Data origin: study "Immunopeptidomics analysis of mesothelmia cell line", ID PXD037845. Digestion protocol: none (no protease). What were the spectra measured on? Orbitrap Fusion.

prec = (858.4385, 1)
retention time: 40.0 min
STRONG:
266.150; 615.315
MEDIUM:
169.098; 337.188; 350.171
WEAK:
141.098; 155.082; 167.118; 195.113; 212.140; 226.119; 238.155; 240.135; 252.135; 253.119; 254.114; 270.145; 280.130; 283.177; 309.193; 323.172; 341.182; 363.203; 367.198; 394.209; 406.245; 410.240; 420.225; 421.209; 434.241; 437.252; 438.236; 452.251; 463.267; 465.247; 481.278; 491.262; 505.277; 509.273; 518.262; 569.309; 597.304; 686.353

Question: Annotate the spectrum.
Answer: y2 = 253.119, y3 = 350.171, y4 = 421.209, y5 = 518.262, y6 = 615.315, y7 = 686.353, b4 = 341.182, b5 = 438.236, b6 = 509.273, b4-H2O = 323.172, b5-H2O = 420.225, b6-H2O = 491.262, a5 = 410.240, a6 = 481.278, int PP-CO = 167.118, int AP = 169.098, int PP = 195.113, int APA = 240.135, int TAP-H2O = 252.135, int APP = 266.150, int TAP = 270.145, int APPA = 337.188, int PPAP = 363.203, int TAPP = 367.198, int PPAPA = 434.241

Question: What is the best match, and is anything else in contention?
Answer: ATAPPAPAY (confident, 99%)

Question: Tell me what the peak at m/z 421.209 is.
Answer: m/z 421.209: y4, the last 4 residues (APAY), charge 1+.

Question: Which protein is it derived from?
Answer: Centrosome-associated protein 350 (CEP350, Q5VT06), residues 330 to 338.